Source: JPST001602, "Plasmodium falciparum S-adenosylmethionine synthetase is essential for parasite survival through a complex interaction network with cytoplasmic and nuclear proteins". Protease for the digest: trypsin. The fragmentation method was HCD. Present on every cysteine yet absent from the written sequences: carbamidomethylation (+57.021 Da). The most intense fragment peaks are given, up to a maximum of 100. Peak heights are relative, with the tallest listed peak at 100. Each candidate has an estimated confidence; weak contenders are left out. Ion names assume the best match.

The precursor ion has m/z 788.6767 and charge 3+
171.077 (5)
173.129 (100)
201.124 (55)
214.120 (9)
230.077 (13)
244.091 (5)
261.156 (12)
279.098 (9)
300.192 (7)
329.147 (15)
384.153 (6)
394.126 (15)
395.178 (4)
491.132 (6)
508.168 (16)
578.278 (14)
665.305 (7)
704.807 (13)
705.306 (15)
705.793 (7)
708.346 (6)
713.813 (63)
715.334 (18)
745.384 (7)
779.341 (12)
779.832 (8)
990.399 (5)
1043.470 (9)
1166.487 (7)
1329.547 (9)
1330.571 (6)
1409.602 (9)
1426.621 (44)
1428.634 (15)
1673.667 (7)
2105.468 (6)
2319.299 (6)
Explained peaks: a2 173.129, y13++ 713.813, b2 201.124, y13 1426.621, y6 715.334, NDYD internal 508.168, VND internal 329.147, DYD internal 394.126, y13-NH3++ 705.306, y5 578.278, y13-H2O++ 704.807, ND internal 230.077, y14++ 779.341, y2 261.156, y9 1043.470, DY internal 279.098, y12 1329.547, VN internal 214.120, y13-NH3 1409.602, b3 300.192, PGND internal 384.153, EN internal 244.091
Likeliest peptide: SIVNDYDMPGNDNDVHTSENK, probability 0.90
Formula: C96H146N28O40S
Calculated monoisotopic mass: 2362.9972 Da
Mass error: +4.7 ppm
Share of listed intensity explained: 82%
Measured neutral mass: 2363.008 Da